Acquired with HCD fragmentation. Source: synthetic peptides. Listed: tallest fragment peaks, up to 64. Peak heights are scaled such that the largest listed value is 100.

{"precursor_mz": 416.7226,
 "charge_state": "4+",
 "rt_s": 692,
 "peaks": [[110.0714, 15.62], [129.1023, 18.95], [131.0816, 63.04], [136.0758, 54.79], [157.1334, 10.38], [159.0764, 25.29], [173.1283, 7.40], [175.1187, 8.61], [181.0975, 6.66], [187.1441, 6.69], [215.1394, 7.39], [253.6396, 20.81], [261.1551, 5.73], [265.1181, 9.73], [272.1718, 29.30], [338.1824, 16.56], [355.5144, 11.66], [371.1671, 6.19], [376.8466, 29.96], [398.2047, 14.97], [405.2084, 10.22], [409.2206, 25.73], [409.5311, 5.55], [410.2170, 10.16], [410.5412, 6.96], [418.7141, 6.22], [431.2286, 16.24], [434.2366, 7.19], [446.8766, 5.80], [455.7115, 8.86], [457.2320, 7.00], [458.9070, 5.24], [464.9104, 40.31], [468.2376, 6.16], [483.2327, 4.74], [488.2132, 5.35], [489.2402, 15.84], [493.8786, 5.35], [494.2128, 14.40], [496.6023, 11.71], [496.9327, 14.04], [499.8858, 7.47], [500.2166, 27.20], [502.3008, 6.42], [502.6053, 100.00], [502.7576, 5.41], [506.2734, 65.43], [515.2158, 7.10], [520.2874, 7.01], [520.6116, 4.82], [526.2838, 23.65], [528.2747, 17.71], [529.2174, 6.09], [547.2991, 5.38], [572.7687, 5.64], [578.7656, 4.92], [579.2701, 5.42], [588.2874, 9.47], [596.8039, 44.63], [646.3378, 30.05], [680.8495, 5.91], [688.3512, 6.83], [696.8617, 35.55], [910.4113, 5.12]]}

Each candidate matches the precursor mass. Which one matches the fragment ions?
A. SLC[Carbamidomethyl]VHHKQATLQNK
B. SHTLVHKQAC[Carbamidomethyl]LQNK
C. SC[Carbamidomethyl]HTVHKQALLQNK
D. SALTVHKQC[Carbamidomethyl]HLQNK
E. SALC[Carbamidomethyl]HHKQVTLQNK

D fits best. Number of matched b and y ions: 4 for A, 6 for B, 4 for C, 13 for D and 8 for E.

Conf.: 0.99
Identified fragments:
mz,ion
261.16,y_2
131.08,y_2++
502.30,y_4
528.27,y_8++
596.80,y_9++
398.20,y_9+++
646.34,y_10++
431.23,y_10+++
696.86,y_11++
464.91,y_11+++
502.61,y_12+++
526.28,y_13+++
159.08,b_2
129.10,y_1-H2O
910.41,y_7-NH3
455.71,y_7-NH3++
588.29,y_9-NH3++
688.35,y_11-NH3++
187.14,LT-CO internal
215.14,LT internal
338.18,TVH internal
110.07,imm H